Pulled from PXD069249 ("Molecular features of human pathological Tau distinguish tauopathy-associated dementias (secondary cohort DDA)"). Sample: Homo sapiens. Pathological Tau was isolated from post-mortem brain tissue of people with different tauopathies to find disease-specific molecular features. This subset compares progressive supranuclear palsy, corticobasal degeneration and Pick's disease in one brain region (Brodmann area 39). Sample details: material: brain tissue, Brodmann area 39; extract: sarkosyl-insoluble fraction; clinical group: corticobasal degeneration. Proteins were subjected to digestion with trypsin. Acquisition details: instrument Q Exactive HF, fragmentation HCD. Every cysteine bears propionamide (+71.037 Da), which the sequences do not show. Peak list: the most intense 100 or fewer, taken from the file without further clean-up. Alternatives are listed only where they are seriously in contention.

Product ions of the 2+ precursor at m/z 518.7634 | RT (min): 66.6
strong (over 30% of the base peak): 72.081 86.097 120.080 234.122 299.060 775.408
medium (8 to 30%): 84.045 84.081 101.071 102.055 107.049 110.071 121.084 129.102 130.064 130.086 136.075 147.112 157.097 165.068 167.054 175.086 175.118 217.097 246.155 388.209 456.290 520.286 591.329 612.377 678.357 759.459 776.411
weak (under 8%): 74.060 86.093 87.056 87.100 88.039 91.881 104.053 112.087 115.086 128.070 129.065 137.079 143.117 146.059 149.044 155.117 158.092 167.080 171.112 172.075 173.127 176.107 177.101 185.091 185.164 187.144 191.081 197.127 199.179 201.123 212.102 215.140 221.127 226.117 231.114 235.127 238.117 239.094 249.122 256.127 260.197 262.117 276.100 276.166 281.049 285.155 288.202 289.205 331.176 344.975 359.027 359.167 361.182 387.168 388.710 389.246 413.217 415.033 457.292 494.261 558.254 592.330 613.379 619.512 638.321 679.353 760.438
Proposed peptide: NFPSAMITR, probability 98%
Molecular formula: C45H73N13O13S
Calculated mass: 1035.5172 Da
Error: -4.7 ppm
Intensity explained: 44%
Bonds covered: 6 of 8
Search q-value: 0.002
From protein: Succinate-semialdehyde dehydrogenase, mitochondrial (ALDH5A1, P51649)
Position in protein: 205-213
Protein's organism: Homo sapiens
Observed mass: 1035.512 Da
Peptide ends: one end was not made by the enzyme
Peak assignments: 74.060 imm T, 86.097 imm L/I, 87.056 a1, 87.100 imm L/I isotope, 104.053 imm M, 112.087 imm R-NH3, 120.080 imm F, 121.084 imm F isotope, 158.092 y1-NH3, 175.118 y1, 234.122 a2, 235.127 a2 isotope, 238.117 int PSA-H2O, 256.127 int PSA, 262.117 b2, 276.166 y2, 331.176 a3, 359.167 b3, 387.168 int PSAM, 388.209 y7 2+, 388.710 y7 2+ isotope, 389.246 y3, 591.329 y5, 592.330 y5 isotope, 678.357 y6, 775.408 y7, 776.411 y7 isotope